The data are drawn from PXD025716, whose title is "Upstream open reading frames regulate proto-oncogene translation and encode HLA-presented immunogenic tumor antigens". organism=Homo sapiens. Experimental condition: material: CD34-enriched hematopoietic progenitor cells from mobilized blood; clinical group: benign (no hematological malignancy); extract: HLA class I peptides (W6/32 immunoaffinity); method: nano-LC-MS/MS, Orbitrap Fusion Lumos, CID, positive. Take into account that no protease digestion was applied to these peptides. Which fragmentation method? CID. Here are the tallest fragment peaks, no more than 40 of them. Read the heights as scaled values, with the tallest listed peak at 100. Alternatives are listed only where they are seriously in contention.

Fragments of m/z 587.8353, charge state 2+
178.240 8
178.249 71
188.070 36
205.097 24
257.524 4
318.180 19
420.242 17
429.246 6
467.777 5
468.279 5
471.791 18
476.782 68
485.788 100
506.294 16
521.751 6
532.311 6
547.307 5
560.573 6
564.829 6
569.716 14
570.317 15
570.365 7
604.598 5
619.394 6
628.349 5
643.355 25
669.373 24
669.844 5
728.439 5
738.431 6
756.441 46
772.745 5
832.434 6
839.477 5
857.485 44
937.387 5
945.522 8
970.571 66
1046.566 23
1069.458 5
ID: KTLYHITLW, 0.99
Theoretical neutral mass: 1173.6546 Da
Precursor error: +1.2 ppm
Matched intensity: 68%
Bonds covered: 8 of 8
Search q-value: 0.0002
From protein: Ergosterol biosynthetic protein 28 homolog (ERG28, Q9UKR5)
Observed mass: 1173.656 Da
Order taken from the database: none
Marked peaks:
205.097: y(1)
318.180: y(2)
420.242: b(7)-H2O++
429.246: b(7)++
476.782: b(8)-H2O++
485.788: b(8)++
506.294: b(4)
532.311: y(4)
643.355: b(5)
669.373: y(5)
728.439: a(6)
738.431: b(6)-H2O
756.441: b(6)
832.434: y(6)
839.477: b(7)-H2O
857.485: b(7)
945.522: y(7)
970.571: b(8)
1046.566: y(8)